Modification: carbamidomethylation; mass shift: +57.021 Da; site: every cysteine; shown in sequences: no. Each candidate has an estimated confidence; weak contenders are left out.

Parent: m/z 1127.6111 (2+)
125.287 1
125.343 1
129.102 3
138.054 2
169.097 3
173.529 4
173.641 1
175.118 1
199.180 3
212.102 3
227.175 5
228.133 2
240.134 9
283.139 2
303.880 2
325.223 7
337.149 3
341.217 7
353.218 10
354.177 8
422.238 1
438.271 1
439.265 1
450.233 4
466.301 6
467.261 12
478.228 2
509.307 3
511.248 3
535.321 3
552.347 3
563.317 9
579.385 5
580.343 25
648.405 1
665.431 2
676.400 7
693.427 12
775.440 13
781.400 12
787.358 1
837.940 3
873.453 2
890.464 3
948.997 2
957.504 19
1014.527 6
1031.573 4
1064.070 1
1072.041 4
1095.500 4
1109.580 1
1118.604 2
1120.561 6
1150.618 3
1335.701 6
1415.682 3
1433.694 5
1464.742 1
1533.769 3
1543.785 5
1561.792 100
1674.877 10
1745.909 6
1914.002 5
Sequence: ILNPAAIPEGQFIDSRKGAEK
P(correct): 99%
Modifications: none
Molecular formula: C100H164N28O31
Precursor error: -1.8 ppm
Share of listed intensity explained: 77%
Bonds covered: 11 of 20
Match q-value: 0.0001
Protein: Myosin-7 (MYH7, P12883)
Protein's organism: Homo sapiens
Measured neutral mass: 2253.208 Da
Interpreted peaks: 1561.792 is y14; 580.343 is b6; 957.504 is y18++; 775.440 is y7; 781.400 is y14++; 693.427 is b7; 1674.877 is y15; 353.218 is internal PAAI; 563.317 is b6-NH3; 240.134 is internal PAA; 354.177 is internal NPAA; 676.400 is b7-NH3; 341.217 is b3; 1745.909 is y16; 1014.527 is y19++; 1335.701 is y12; 227.175 is b2; 1543.785 is y14-H2O; 1914.002 is y18; 890.464 is y8; 129.102 is y1-H2O; 552.347 is a6; 212.102 is internal NP; 199.180 is a2; 169.097 is internal PA; 1150.618 is y10; 837.940 is y15++; 509.307 is b5; 283.139 is internal NPA; 665.431 is a7; 228.133 is internal LN; 873.453 is y16++; 1118.604 is precursor-H2O++; 948.997 is y18-NH3++; 438.271 is b4; 1464.742 is y13

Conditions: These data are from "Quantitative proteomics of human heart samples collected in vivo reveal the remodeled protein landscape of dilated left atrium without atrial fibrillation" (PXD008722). Organism of origin: Homo sapiens. Experimental condition: material: right atrium biopsy; clinical group: mitral valve regurgitation; fraction: 3. Digestion: trypsin. Fragment spectra were generated by HCD and measured on Q Exactive.